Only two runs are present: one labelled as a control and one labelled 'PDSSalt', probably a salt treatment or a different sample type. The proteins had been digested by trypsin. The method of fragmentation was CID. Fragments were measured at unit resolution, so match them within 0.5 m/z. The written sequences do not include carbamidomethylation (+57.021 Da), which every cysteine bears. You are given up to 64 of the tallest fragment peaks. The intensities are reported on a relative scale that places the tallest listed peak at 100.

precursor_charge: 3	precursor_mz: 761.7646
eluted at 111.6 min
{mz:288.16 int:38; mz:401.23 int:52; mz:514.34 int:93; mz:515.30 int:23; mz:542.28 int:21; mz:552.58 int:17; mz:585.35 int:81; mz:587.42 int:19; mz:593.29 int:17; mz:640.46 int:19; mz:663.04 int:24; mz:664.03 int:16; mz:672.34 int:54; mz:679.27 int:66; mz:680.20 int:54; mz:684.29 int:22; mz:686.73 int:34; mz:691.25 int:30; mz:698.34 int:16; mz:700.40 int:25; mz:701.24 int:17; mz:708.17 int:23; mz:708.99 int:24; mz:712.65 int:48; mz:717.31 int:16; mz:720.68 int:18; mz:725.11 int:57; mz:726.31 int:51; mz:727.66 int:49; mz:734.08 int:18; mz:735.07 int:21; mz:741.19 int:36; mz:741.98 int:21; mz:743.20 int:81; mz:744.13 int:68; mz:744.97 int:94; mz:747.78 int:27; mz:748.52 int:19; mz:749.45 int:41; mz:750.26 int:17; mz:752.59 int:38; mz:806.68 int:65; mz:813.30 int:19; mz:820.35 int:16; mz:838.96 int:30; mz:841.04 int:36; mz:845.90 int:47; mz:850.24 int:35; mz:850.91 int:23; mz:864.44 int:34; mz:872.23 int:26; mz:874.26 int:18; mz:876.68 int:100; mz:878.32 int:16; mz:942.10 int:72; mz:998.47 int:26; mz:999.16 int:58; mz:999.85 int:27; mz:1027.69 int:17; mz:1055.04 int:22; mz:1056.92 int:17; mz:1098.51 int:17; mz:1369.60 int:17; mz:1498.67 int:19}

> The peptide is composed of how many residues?
The peptide is 22 residues long.

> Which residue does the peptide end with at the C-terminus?
Arginine (R)

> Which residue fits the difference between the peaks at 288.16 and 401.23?
The interval measures 113.07 and matches leucine or isoleucine (L/I), residue mass 113.08.

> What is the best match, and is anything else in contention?
LVDDVSALTLAEAAELSALLLR (confidence 0.99)

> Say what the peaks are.
y2 288.16; y3 401.23; y4 514.34; y4+i 515.30; b5 542.28; y5 585.35; y11^2 593.29; y6 672.34; b7 700.40; b16^2 806.68; b8 813.30; b17-H2O^2 841.04; b17^2 850.24; b18-H2O^2 876.68; b19^2 942.10; b20^2 998.47; b21^2 1055.04; b11 1098.51; b14 1369.60; b15 1498.67

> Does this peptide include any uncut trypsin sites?
Missed cleavages: none.

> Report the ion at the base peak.
Peak at m/z 876.68, assigned b18-H2O^2: the first 18 residues (LVDDVSALTLAEAAELSA), charge 2+ after loss of water.

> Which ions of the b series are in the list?
b5, b7, b8, b11, b14, b15, b16, b17, b19, b20 and b21.